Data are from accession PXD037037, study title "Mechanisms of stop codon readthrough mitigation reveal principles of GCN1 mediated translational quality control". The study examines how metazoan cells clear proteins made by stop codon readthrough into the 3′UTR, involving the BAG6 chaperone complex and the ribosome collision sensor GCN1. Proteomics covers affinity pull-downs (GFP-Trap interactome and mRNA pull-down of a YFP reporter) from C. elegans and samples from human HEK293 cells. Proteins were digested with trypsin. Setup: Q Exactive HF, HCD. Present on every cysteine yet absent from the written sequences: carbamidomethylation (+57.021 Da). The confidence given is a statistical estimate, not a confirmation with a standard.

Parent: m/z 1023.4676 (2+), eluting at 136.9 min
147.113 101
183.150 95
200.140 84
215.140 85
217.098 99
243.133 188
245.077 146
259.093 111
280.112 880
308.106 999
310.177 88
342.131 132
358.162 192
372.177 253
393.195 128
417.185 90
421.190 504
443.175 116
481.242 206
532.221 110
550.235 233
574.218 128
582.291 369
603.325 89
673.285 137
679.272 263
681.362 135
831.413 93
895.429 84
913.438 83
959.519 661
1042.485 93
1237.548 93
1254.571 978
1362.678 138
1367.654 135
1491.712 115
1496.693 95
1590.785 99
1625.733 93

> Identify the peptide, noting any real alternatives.
  CFIEEIPDETMVTGNYK, probability 99%

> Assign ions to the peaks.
{"147.113": "y1", "215.140": "internal IE-28", "243.133": "internal IE", "245.077": "internal DE", "259.093": "internal EE", "280.112": "a2", "308.106": "b2", "310.177": "y2", "342.131": "internal PDE", "372.177": "internal IEE", "393.195": "a3", "421.190": "b3", "443.175": "internal PDET", "481.242": "y4", "532.221": "b4-18", "550.235": "b4", "574.218": "internal PDETM", "582.291": "y5", "673.285": "internal PDETMV", "679.272": "b5", "681.362": "y6", "895.429": "y8-18", "913.438": "y8", "1042.485": "y9", "1237.548": "y11-17", "1254.571": "y11", "1367.654": "y12", "1496.693": "y13", "1625.733": "y14"}

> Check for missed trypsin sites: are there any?
Missed sites: 0.